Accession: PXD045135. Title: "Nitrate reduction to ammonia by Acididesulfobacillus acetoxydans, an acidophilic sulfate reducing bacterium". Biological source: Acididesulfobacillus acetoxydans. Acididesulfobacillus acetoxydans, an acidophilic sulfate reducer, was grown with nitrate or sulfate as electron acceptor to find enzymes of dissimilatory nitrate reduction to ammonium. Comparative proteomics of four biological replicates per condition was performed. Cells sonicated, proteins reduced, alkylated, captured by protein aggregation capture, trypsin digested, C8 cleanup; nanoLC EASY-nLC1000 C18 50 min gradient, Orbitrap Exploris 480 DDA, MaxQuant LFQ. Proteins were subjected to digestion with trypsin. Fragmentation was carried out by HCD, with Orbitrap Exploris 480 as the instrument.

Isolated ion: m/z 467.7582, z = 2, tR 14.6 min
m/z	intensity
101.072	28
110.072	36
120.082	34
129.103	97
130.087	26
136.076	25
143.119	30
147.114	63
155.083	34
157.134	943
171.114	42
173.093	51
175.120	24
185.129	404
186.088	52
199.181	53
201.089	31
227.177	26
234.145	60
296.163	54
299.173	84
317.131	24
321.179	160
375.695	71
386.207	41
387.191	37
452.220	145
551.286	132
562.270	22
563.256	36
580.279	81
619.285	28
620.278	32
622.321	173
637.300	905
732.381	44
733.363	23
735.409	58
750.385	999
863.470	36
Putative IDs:
1. ALLGQMSSK (confidence 99%)
Chemical formula: C39H71N11O13S | Monoisotopic mass: 933.4954 Da | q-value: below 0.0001 | Taxon: Acididesulfobacillus acetoxydans | Measured neutral mass: 933.502 Da | Residues the ladder does not order: none
Marked peaks: y7 = 750.385, a2 = 157.134, y6 = 637.300, b2 = 185.129, y3 = 321.179, y4 = 452.220, y1-18 = 129.103, LGQ internal = 299.173, y5 = 580.279, y7(2+) = 375.695, y1 = 147.114, y2 = 234.145, LL-28 internal = 199.181, GQ internal = 186.088, y7-18 = 732.381, LG internal = 171.114, y8 = 863.470, y5-17 = 563.256, y6-17 = 620.278, LG-28 internal = 143.119, y6-18 = 619.285, imm(Q) = 101.072, y1-17 = 130.087, LL internal = 227.177, GQM internal = 317.131, y7-17 = 733.363, y5-18 = 562.270